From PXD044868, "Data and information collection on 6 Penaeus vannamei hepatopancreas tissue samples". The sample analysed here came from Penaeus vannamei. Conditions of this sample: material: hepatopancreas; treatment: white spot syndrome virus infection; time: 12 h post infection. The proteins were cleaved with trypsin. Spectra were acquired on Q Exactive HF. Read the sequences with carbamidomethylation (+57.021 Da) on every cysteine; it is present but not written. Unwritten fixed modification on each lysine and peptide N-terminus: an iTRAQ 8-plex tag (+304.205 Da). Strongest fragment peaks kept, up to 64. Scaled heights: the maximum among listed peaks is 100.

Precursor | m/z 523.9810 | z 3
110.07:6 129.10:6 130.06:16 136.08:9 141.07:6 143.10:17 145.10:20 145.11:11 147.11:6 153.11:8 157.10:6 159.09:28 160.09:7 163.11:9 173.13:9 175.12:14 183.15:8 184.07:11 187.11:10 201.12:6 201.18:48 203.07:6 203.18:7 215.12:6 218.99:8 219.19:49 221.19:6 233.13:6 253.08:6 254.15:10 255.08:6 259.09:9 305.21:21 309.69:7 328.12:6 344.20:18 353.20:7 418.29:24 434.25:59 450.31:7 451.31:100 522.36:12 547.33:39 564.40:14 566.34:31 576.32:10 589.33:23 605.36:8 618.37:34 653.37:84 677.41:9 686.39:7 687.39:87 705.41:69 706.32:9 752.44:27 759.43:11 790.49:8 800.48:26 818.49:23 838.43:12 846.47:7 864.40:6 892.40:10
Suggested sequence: EIASIVSDK, probability 99%
PTMs: only the fixed ones; Formula: C55[13C]14H120N16[15N]2O22; Error: -1.5 ppm; Intensity explained: 54%; Protein: Ribosome maturation protein SBDS (C7M84_024918, A0A3R7QXH6); Location: 160-168; Species: Penaeus vannamei; Residues whose order the peaks leave open: none
Annotation: 173.13 -> SI-CO internal | 187.11 -> VS internal | 201.12 -> SI internal | 203.07 -> SD internal | 305.21 -> whole tag | 434.25 -> b1 | 451.31 -> y1 | 547.33 -> b2 | 566.34 -> y2 | 618.37 -> b3 | 653.37 -> y3 | 677.41 -> a4 | 687.39 -> b4-H2O | 705.41 -> b4 | 752.44 -> y4 | 790.49 -> a5 | 800.48 -> b5-H2O | 818.49 -> b5